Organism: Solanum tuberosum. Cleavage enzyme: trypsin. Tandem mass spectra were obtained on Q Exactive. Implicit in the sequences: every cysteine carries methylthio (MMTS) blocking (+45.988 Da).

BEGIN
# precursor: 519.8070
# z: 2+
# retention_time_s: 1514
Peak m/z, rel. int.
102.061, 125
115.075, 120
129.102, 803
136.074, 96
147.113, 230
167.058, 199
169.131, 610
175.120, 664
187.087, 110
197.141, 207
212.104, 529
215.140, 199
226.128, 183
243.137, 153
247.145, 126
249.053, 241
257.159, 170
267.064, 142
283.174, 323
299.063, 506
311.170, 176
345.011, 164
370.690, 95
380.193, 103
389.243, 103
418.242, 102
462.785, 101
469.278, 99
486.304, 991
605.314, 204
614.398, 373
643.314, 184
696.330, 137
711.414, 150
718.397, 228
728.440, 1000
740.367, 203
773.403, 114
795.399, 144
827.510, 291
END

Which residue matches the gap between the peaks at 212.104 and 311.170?
The separation is 99.066, consistent with valine (V) at residue mass 99.068.

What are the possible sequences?
1. GGPVNKPTLR (very high)

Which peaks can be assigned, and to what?
175.120 y1, 212.104 b3, 215.140 internal-TL, 283.174 a4, 311.170 b4, 462.785 y8²⁺, 469.278 y4-NH3, 486.304 y4, 614.398 y5, 711.414 y6-NH3, 728.440 y6, 827.510 y7

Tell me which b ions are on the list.
b3 and b4.

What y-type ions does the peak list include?
y1, y4, y5, y6, y7 and y8.